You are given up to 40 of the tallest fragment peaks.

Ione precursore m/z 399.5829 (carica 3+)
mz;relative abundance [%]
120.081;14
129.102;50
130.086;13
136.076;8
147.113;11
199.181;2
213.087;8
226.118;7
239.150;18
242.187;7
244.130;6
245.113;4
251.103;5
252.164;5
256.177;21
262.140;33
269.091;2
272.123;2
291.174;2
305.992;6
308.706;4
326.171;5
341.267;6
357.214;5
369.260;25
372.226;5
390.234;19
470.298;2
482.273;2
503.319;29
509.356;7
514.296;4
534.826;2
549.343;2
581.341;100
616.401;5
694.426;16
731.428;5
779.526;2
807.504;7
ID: VRIPDILKDK, 0.99
Calculated mass: 1195.7289 Da
Mass error: -1.7 ppm
Explained intensity: 90%
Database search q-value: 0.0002
From protein: Exosporium glycoprotein (bclA1, Q18D69)
Taxon: Clostridioides difficile
Neutral mass: 1195.727 Da
Stretches of unproven order: none
Explained peaks:
b2-NH3^2	120.081
y1-H2O	129.102
y1-NH3	130.086
y1	147.113
int(PD)	213.087
b2-NH3	239.150
int(LK)	242.187
y2-H2O	244.130
y2-NH3	245.113
y4^2	252.164
b2	256.177
y2	262.140
b5^2	291.174
y5^2	308.706
int(IPD)	326.171
a3	341.267
y6-H2O^2	357.214
b3	369.260
y3-H2O	372.226
y3	390.234
int(DILK)	470.298
int(RIPD)	482.273
y4	503.319
y9^2	549.343
b5	581.341
y5	616.401
b6	694.426
y6	731.428
b7	807.504

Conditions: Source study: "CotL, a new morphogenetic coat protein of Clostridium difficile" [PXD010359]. The sample originates from Clostridioides difficile 630. Sample conditions: strain: 630; material: spores; extract: total spore proteins, urea 8 M. The proteins had been digested by trypsin. Fragmentation by HCD; spectra measured on Q Exactive HF.